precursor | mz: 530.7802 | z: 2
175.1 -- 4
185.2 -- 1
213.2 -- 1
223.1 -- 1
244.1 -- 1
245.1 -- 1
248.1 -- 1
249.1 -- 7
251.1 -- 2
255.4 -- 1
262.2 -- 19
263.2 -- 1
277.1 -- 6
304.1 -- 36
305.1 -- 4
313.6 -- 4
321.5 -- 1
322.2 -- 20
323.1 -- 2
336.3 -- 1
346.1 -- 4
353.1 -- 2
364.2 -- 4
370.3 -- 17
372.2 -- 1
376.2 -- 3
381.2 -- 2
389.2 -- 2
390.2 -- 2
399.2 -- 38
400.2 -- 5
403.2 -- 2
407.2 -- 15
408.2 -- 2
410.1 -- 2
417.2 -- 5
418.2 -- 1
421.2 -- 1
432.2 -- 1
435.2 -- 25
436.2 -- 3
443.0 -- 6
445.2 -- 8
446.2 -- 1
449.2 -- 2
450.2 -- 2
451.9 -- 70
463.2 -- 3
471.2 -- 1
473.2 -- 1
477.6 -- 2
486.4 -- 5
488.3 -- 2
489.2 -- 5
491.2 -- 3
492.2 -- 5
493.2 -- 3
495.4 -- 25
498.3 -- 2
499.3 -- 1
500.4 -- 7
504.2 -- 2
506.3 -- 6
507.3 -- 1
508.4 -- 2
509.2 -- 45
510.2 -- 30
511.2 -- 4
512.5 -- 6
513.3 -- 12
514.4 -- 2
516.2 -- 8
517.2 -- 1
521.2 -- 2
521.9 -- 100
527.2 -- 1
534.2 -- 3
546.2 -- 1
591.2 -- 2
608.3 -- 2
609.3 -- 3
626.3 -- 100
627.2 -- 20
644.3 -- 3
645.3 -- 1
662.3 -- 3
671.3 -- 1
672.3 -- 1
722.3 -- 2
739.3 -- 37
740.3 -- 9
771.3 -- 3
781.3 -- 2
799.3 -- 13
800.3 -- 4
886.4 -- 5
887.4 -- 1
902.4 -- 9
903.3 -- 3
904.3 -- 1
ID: ASYLVQHSR
How sure: confident
PTMs: none
Elemental formula: C46H73N15O14
Calculated monoisotopic mass: 1059.5461 Da
Precursor error: -0.3 ppm
Intensity explained: 72%
Bond coverage: 8 of 8
Identified fragments: 521.9 = prec-H2O(2+) | 626.3 = y5 | 451.9 = y7(2+) | 399.2 = y3 | 739.3 = y6 | 304.1 = b3-H2O | 495.4 = y8(2+) | 435.2 = b4 | 627.2 = y5 isotope | 322.2 = b3 | 262.2 = y2 | 370.3 = y6(2+) | 407.2 = a4 | 799.3 = b7 | 902.4 = y7 | 740.3 = y6 isotope | 516.2 = b5-H2O | 400.2 = y3 isotope | 417.2 = b4-H2O | 886.4 = b8 | 175.1 = y1 | 800.3 = b7 isotope | 313.6 = y5(2+) | 609.3 = y5-NH3 | 662.3 = b6 | 436.2 = b4 isotope | 771.3 = a7 | 903.3 = y7 isotope | 644.3 = b6-H2O | 534.2 = b5 | 381.2 = y3-H2O | 608.3 = y5-H2O | 887.4 = b8 isotope | 517.2 = b5-H2O isotope | 418.2 = b4-H2O isotope

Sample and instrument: Recorded for this sample: run type: standard; material: synthetic tryptic peptide pool. The measurements used Orbitrap Fusion ETD as the mass spectrometer and CID for fragmentation. Expect fragment mass errors of up to 0.5 m/z. Material: synthetic peptides.